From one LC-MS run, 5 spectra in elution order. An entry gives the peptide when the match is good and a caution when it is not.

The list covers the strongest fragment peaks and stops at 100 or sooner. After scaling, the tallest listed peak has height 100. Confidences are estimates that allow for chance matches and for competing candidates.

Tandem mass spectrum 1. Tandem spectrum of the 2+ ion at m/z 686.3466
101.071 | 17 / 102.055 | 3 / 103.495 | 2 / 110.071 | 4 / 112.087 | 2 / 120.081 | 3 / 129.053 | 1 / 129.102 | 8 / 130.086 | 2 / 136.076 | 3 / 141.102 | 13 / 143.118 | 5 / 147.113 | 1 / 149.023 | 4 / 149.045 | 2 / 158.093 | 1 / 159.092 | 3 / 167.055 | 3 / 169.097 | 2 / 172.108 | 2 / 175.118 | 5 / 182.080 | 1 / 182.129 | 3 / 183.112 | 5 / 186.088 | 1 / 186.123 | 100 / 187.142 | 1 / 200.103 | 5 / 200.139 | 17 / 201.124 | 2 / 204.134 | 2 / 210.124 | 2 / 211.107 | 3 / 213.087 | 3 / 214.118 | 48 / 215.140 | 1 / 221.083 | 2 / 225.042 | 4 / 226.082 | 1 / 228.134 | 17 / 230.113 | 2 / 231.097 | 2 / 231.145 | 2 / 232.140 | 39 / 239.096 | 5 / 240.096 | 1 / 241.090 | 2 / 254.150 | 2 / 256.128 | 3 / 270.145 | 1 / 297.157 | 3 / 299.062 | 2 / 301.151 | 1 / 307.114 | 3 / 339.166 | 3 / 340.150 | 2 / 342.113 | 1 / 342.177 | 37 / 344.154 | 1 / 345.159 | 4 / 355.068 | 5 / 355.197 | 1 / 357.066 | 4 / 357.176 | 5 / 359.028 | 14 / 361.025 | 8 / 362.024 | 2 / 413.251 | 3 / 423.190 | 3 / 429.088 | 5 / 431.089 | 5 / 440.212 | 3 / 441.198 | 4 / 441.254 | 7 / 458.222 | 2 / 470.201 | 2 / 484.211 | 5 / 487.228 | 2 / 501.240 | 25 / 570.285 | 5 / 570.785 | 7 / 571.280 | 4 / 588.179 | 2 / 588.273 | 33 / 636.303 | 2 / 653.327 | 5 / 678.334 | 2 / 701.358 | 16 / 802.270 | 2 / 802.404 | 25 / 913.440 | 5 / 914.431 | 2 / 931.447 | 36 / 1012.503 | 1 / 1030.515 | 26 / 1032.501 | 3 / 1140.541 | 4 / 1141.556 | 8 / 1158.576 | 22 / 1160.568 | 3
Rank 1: [Carbamidomethyl]-GVQVETISPGDGR (favoured, 75%); or other (outside chance, 25%)
Peak assignments: 101.071 (immonium Q), 102.055 (immonium E), 112.087 (immonium R-NH3), 158.093 (y1-NH3), 175.118 (y1), 183.112 (int(IS-H2O)), 186.123 (a2), 187.142 (int(TI-CO)), 200.139 (int(VQ-CO)), 201.124 (int(IS)), 213.087 (int(ET-H2O)), 214.118 (b2), 215.140 (int(TI)), 228.134 (int(VQ)), 231.097 (int(ET)), 232.140 (y2), 339.166 (int(QVE-H2O)), 342.177 (b3), 355.197 (int(ISPG)), 357.176 (int(QVE)), 458.222 (int(QVET)), 484.211 (y5-NH3), 501.240 (y5), 570.285 (b5), 570.785 (y11-H2O++), 571.280 (y11-NH3++), 588.273 (y6), 653.327 (b6-H2O), 701.358 (y7), 802.404 (y8), 913.440 (y9-H2O), 931.447 (y9), 1012.503 (y10-H2O), 1030.515 (y10), 1141.556 (y11-NH3), 1158.576 (y11)

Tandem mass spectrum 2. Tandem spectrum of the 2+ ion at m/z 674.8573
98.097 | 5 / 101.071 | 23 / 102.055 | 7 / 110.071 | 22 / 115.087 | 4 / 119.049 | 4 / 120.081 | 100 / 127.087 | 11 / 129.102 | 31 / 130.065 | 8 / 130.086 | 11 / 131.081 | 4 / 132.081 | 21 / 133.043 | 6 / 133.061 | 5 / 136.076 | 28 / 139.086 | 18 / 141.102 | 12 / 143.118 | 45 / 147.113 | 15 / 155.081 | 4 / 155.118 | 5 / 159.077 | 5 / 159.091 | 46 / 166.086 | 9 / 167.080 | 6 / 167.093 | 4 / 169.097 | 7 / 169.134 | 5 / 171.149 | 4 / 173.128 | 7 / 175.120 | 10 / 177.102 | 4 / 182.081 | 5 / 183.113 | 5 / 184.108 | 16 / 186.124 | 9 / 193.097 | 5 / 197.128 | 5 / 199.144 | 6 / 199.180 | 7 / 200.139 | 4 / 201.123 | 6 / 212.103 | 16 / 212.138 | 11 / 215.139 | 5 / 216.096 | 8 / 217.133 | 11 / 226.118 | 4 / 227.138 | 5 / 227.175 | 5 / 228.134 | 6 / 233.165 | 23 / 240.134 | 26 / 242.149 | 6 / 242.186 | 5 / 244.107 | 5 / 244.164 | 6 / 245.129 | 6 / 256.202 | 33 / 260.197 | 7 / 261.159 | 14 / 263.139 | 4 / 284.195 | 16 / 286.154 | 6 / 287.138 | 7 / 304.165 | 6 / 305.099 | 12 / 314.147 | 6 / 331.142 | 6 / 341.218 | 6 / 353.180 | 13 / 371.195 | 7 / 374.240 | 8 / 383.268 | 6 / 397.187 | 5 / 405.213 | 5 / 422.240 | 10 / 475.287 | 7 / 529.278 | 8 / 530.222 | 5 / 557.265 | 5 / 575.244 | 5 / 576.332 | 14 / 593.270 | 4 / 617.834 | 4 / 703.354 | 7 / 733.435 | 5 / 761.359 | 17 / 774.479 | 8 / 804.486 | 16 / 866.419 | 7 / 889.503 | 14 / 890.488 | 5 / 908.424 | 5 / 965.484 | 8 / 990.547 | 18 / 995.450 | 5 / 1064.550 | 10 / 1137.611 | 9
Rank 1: [Carbamidomethyl]-GPFTDVVTTNLK (probable, 85%); or other (outside chance, 15%)
Backbone bonds with an ion: 10 of 11
Peak assignments: 120.081 (immonium F), 129.102 (y1-H2O), 130.086 (y1-NH3), 147.113 (y1), 184.108 (a2), 212.103 (b2), 242.186 (y2-H2O), 260.197 (y2), 374.240 (y3), 475.287 (y4), 575.244 (b5), 576.332 (y5), 617.834 (y11++), 774.479 (y7), 889.503 (y8), 990.547 (y9), 1137.611 (y10)

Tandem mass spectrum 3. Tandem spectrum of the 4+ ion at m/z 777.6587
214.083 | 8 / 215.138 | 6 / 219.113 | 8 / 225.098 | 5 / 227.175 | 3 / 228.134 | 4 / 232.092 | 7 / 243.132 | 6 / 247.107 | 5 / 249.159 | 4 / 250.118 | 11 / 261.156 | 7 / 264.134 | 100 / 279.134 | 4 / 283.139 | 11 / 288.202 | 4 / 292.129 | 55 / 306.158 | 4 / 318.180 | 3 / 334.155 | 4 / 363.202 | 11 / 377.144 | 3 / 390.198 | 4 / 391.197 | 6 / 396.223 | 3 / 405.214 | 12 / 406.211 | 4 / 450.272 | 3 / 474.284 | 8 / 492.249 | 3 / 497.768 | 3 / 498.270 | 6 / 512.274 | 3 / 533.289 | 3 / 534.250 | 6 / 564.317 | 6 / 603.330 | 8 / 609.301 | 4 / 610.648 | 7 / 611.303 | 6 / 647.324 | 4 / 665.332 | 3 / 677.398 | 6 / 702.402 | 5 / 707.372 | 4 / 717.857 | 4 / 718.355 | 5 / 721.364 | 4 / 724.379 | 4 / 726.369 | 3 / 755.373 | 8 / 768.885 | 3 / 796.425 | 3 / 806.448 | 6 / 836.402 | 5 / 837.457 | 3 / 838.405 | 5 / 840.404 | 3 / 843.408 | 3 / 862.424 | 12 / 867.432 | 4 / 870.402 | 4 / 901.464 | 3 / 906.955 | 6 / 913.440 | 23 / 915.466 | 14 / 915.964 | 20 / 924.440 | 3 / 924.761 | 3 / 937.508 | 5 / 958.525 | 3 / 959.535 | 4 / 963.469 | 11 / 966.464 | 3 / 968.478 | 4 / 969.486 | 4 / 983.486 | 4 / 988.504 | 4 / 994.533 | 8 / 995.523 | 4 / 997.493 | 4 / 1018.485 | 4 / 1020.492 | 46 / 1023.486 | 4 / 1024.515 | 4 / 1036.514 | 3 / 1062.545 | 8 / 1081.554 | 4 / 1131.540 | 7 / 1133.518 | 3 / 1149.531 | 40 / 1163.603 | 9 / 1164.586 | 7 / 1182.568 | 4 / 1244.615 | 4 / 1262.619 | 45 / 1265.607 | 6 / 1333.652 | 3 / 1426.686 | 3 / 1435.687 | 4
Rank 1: unidentified

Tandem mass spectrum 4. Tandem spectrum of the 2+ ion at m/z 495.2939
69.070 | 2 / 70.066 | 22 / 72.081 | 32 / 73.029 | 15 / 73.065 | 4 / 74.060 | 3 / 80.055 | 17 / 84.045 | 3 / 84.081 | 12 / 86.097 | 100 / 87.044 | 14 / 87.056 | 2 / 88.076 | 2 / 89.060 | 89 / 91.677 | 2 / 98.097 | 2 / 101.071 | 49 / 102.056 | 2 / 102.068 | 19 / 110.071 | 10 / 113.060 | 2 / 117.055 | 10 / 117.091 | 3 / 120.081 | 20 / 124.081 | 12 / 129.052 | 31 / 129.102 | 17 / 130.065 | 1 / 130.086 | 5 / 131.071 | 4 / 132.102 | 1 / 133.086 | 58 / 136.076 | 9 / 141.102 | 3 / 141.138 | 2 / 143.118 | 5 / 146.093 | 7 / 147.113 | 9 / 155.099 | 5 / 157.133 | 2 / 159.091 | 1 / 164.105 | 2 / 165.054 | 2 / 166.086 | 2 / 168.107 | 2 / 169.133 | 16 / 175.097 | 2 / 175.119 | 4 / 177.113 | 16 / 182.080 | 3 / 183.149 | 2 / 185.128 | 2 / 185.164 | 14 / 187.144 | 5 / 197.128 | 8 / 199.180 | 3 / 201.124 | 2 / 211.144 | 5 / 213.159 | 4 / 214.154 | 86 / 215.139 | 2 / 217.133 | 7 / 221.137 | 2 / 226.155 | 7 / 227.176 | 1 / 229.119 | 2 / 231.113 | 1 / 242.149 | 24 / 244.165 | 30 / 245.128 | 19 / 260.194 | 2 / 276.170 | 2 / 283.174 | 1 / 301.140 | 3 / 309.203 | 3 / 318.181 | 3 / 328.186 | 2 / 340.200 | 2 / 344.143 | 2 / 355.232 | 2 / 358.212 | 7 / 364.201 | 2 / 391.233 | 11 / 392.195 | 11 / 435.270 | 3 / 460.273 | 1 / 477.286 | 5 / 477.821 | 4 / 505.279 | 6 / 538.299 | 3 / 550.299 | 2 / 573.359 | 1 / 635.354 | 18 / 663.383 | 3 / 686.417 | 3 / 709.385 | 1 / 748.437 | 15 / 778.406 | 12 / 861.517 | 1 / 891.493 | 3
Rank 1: [Carbamidomethyl]-AILPFFPK (favoured, 70%); or other (outside chance, 30%)
Peak assignments: 70.066 (immonium P), 84.081 (immonium K-NH3), 86.097 (immonium L/I), 101.071 (a1), 120.081 (immonium F), 129.102 (y1-H2O), 130.086 (y1-NH3), 147.113 (y1), 214.154 (a2), 226.155 (y2-H2O), 242.149 (b2), 244.165 (y2), 318.181 (y5++), 355.232 (b3), 358.212 (int(LPF)), 391.233 (y3), 392.195 (int(PFF)), 505.279 (int(LPFF)), 538.299 (y4), 635.354 (y5), 748.437 (y6), 861.517 (y7)

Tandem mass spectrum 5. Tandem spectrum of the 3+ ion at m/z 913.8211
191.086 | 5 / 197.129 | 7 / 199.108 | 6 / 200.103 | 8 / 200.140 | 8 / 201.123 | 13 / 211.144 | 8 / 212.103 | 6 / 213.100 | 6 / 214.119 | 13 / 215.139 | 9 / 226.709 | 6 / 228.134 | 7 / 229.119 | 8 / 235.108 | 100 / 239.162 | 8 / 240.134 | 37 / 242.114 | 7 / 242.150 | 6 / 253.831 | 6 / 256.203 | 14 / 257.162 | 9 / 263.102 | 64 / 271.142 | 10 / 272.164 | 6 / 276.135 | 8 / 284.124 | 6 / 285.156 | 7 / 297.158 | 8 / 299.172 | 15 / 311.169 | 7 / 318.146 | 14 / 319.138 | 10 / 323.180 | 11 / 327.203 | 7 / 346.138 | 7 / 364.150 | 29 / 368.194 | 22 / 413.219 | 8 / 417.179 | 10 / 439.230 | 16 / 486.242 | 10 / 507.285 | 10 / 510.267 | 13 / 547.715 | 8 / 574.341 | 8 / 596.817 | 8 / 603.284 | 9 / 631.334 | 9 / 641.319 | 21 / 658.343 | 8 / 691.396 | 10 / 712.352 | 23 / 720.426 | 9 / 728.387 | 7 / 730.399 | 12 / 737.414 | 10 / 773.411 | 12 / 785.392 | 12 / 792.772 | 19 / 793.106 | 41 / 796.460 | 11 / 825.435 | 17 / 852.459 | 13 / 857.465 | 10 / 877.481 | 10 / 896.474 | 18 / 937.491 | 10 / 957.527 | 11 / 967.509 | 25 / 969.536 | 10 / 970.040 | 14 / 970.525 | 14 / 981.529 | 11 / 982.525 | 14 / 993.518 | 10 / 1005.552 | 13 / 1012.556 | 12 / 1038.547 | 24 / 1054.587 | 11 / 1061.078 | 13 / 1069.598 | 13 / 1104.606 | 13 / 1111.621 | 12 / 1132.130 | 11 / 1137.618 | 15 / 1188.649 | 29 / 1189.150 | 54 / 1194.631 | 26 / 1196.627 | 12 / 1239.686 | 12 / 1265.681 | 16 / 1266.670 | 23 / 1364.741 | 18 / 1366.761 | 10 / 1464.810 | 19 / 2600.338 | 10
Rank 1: DFTPAAQAAFQKVVAGVAAALAH[Carbamidomethyl]KYH (uncertain, 45%); or DFTPAAQAAFQKVVAGVAAALAHKYH[Carbamidomethyl] (outside chance, 20%); or DFTPAAQAAFQKVVAGVAAALAHK[Carbamidomethyl]YH (outside chance, 10%); or other (outside chance, 25%)
Localization is not certain.
Peak assignments (first sequence): 214.119 (int(AAA)), 228.134 (int(VAG)), 235.108 (a2), 240.134 (int(PAA)), 242.150 (int(VAA)), 263.102 (b2), 271.142 (int(AAQ)), 299.172 (int(AGVA)), 319.138 (y2), 327.203 (int(VVAG)), 346.138 (b3-H2O), 364.150 (b3), 368.194 (int(PAAQ)), 413.219 (y6++), 439.230 (int(PAAQA)), 486.242 (int(H[Carbamidomethyl]KY)), 510.267 (int(PAAQAA)), 603.284 (b6), 641.319 (y4), 712.352 (y5), 773.411 (b15++), 792.772 (y23+++), 793.106 (y23+++ iso1), 796.460 (y15++), 825.435 (y6), 896.474 (y7), 967.509 (y8), 969.536 (y18++), 970.040 (y18++ iso1), 1005.552 (b21-H2O++), 1038.547 (y9), 1104.606 (y21++), 1137.618 (y10), 1188.649 (y23++), 1189.150 (y23++ iso1), 1194.631 (y11), 1265.681 (y12), 1364.741 (y13)

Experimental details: Experimental condition: material: lung. The peptides result from digestion with trypsin. Fragmentation type: HCD.